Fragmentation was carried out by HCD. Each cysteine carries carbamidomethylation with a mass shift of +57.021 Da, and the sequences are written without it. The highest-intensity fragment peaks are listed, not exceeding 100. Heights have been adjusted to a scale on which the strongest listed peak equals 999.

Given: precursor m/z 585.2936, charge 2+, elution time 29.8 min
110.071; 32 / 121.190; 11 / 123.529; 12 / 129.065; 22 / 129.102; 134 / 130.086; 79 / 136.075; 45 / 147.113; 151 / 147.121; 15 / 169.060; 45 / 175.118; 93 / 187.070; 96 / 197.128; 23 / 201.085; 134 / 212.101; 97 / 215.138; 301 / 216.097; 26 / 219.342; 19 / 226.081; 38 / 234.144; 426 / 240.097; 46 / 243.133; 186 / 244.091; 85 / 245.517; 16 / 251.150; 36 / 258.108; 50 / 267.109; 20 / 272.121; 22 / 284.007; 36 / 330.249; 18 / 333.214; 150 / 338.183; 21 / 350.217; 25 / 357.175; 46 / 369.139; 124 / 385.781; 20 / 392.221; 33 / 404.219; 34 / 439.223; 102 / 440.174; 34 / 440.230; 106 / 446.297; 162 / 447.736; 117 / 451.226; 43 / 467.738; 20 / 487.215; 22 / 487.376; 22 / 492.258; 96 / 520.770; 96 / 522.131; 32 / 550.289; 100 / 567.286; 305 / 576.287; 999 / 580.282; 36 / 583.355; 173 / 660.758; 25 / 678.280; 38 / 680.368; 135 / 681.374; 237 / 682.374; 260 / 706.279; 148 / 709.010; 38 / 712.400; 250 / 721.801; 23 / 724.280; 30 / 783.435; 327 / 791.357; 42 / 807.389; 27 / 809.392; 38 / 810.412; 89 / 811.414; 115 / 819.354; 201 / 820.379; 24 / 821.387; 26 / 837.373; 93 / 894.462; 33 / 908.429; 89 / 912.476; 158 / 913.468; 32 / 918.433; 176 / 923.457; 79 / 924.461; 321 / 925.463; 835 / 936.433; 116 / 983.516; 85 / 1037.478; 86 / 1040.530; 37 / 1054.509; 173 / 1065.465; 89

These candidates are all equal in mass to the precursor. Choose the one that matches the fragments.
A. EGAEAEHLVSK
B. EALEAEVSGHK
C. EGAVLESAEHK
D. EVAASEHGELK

A

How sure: 99%
Annotation: 110.071 (imm. H), 129.065 (int. GA), 129.102 (y1-H2O), 130.086 (y1-NH3), 147.113 (y1), 169.060 (b2-H2O), 187.070 (b2), 201.085 (int. AE), 234.144 (y2), 240.097 (b3-H2O), 251.150 (int. HL), 258.108 (b3), 267.109 (int. EH), 272.121 (int. AEA), 333.214 (y3), 350.217 (int. HLV), 369.139 (b4-H2O), 392.221 (y7++), 440.174 (b5-H2O), 446.297 (y4), 447.736 (y8-H2O++), 451.226 (int. AEHL), 492.258 (y9++), 520.770 (y10++), 576.287 (prec-H2O++), 583.355 (y5), 706.279 (b7-H2O), 712.400 (y6), 724.280 (b7), 783.435 (y7), 819.354 (b8-H2O), 837.373 (b8), 894.462 (y8-H2O), 912.476 (y8), 918.433 (b9-H2O), 936.433 (b9), 983.516 (y9), 1040.530 (y10)